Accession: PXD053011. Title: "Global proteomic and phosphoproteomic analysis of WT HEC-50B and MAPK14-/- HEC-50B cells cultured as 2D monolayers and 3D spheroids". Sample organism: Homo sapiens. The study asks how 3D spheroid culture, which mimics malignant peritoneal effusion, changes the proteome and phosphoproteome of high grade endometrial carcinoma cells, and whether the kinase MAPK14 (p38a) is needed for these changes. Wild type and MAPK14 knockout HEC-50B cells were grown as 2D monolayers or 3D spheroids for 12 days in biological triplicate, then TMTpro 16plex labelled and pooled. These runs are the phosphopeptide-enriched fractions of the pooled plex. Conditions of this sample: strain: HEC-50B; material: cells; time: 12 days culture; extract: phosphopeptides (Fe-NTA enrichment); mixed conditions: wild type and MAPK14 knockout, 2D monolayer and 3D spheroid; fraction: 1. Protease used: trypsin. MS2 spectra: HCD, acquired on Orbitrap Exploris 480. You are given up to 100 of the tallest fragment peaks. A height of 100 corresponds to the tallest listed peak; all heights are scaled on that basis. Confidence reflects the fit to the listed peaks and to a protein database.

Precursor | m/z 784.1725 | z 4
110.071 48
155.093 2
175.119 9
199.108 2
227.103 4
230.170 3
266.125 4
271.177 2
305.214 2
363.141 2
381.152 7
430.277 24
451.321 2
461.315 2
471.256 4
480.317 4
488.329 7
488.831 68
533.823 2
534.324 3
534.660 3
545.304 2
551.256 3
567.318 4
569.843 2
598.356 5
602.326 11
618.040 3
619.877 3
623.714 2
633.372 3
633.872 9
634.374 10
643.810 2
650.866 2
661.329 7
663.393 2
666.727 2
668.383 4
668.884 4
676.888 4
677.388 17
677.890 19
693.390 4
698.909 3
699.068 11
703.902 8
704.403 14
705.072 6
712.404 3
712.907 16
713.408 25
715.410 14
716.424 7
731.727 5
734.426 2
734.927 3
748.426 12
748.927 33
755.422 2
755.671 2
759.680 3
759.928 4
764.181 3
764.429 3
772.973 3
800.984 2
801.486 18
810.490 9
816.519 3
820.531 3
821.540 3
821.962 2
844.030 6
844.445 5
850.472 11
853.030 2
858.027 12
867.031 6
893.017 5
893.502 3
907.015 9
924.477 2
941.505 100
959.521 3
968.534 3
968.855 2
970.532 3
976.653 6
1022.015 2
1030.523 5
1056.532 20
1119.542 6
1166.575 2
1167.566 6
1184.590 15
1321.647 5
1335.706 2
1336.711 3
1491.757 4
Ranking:
1) (tmtpro)-RK(tmtpro)T(ph)PEASAIGLHQDPELGDAALR (99%)
Chemical formula: C120[13C]14H224N35[15N]4O44P; Calculated mass: 3132.6578 Da; Error: +1.0 ppm; Bond coverage: 15 of 22; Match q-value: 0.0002
Matched peaks: y(1) 175.12, y(4) 430.28, y(5) 545.30, y(6) 602.33, y(7) 715.41, y(8) 844.45, y(9) 941.51, y(9)^2 471.26, y(10) 1056.53, y(11) 1184.59, y(12) 1321.65, y(12)^2 661.33, y(14) 1491.76, y(20)^2 1030.52, b(1) 461.32, b(5)^2 650.87, b(9)^2 821.96, b(10)^2 850.47, b(10)^3 567.32, b(11)^2 907.02, b(13)^3 693.39, b(14)^3 731.73, y(2)-NH3 271.18, y(9)-NH3 924.48, y(11)-H2O 1166.58, y(11)-NH3 1167.57, y(20)-NH3^2 1022.02, b(3)-H3PO4 976.65, b(3)-H3PO4^2 488.83, b(9)-H3PO4^2 772.97, b(10)-H3PO4^2 801.49, b(11)-H3PO4^2 858.03, prec-H3PO4^4 759.68, internal PE-CO 199.11, internal PE 227.10, internal HQ 266.13, internal HQD 381.15, H immonium 110.07, intact tag 305.21, prec-H3PO4^4 M+1 759.93